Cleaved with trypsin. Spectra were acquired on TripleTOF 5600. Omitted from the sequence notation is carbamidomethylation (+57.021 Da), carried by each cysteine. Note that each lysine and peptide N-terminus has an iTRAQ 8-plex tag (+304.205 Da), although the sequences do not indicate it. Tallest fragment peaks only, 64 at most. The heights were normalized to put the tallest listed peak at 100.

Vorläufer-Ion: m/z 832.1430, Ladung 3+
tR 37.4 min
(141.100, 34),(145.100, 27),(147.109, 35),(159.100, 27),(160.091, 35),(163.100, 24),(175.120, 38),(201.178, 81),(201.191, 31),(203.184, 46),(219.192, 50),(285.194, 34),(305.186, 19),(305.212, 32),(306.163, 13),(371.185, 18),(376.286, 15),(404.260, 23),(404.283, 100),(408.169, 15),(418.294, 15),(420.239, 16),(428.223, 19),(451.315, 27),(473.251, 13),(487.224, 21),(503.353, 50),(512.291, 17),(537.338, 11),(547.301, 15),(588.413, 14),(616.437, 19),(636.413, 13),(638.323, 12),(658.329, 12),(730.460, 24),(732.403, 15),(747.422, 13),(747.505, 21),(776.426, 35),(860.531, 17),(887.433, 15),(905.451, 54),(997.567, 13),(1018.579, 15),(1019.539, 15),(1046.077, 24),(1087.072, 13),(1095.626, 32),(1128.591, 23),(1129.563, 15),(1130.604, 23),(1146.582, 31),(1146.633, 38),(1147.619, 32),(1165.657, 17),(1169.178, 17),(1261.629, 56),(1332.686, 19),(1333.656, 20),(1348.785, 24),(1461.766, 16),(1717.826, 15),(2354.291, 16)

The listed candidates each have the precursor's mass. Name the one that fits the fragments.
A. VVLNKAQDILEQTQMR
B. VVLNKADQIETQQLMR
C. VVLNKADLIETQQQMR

B
The counts of b and y ions that match are 8 for A, 10 for B and 8 for C.

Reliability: confident, 99%
Matched peaks: 175.120 (y(1)) | 305.212 (whole tag) | 306.163 (y(2)) | 376.286 (a(1)) | 404.283 (b(1)) | 503.353 (b(2)) | 547.301 (y(4)) | 616.437 (b(3)) | 658.329 (y(5)-NH3) | 887.433 (y(7)-H2O) | 905.451 (y(7)) | 1046.077 (y(15)^2) | 1128.591 (y(9)-H2O) | 1129.563 (y(9)-NH3) | 1146.582 (y(9)) | 1261.629 (y(10))